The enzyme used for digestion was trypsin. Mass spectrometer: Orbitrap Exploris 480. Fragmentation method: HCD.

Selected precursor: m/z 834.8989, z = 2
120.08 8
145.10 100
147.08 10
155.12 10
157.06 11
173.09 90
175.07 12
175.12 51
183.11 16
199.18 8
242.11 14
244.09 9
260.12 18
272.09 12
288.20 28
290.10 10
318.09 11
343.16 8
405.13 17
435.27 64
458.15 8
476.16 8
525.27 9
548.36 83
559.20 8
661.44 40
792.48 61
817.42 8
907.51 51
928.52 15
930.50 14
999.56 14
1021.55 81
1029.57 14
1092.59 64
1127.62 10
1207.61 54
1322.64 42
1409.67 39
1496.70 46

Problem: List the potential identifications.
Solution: TASSDDANDMILFIR
Match confidence: 0.99
Close rivals: -

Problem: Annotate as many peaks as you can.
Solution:
120.08: immonium F
145.10: a2+
147.08: internal SS-CO
157.06: internal SS-H2O
173.09: b2+
175.07: internal SS
175.12: y1+
242.11: b3-H2O+
260.12: b3+
272.09: internal SSD-H2O
288.20: y2+
290.10: internal SSD
318.09: internal SDD
405.13: internal SSDD
435.27: y3+
548.36: y4+
559.20: b6-H2O+
661.44: y5+
792.48: y6+
907.51: y7+
1021.55: y8+
1092.59: y9+
1207.61: y10+
1322.64: y11+
1409.67: y12+
1496.70: y13+

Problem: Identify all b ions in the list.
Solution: b2 and b3.

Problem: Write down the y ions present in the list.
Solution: y1, y2, y3, y4, y5, y6, y7, y8, y9, y10, y11, y12 and y13.

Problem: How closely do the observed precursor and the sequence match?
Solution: Error +0.5 ppm vs. calculated m/z 834.8985.